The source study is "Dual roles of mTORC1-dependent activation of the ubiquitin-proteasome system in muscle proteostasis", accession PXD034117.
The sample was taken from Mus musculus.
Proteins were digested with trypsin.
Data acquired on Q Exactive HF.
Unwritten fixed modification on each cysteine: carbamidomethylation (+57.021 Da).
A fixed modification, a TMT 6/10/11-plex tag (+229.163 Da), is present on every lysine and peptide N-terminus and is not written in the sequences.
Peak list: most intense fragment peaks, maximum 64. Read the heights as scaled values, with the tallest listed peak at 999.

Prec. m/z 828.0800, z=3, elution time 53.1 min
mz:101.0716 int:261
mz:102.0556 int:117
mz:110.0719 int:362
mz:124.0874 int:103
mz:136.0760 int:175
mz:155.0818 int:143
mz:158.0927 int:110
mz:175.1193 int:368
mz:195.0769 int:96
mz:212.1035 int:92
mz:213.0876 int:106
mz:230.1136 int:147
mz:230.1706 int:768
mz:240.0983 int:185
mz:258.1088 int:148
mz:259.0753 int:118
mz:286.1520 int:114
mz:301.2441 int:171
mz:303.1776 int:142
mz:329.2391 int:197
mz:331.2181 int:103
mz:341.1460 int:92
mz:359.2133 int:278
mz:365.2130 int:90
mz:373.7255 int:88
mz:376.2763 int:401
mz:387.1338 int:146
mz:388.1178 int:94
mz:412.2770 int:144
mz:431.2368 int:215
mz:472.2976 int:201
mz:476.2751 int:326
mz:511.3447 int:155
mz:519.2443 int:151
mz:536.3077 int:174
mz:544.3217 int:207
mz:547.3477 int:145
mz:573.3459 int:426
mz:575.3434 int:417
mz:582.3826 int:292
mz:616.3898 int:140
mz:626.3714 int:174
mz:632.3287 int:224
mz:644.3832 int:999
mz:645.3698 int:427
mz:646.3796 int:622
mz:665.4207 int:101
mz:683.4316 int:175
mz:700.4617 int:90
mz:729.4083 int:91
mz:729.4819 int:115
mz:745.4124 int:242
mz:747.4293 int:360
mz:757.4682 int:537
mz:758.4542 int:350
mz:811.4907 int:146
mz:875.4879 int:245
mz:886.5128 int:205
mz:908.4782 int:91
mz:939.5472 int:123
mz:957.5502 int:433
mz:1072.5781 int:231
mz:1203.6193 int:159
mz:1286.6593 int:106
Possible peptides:
1. VM[Oxidation]VATQQEM[Oxidation]MDAQLTLQQR	highly likely, 85%
2. VM[Oxidation]VATQQEMM[Oxidation]DAQLTLQQR	less likely, 5%
Modified residues: oxidation on M2 and oxidation on M9 | Monoisotopic mass: 2481.2229 Da | Mass error: -1.9 ppm | Explained intensity: 53% | Bond coverage: 16 of 18 | Source protein: NADH dehydrogenase [ubiquinone] 1 beta subcomplex subunit 7 (Ndufb7, Q9CR61)
Peak assignments under the best match:
230.1706,cleaved tag
646.3796,b4
957.5502,y8
645.3698,y5
575.3434,b3
175.1193,y1
747.4293,b5
758.4542,y6
476.2751,b2
582.3826,b4-CH4SO
101.0716,immonium Q
875.4879,b6
1072.5781,y9
431.2368,y3
544.3217,y4
886.5128,y7
329.2391,b1
683.4316,b5-CH4SO
301.2441,a1
1203.6193,y10
511.3447,b3-CH4SO
811.4907,b6-CH4SO
547.3477,a3
412.2770,b2-CH4SO
303.1776,y2
939.5472,y8-H2O
102.0556,immonium E
286.1520,y2-NH3
158.0927,y1-NH3
1286.6593,y11-CH4SO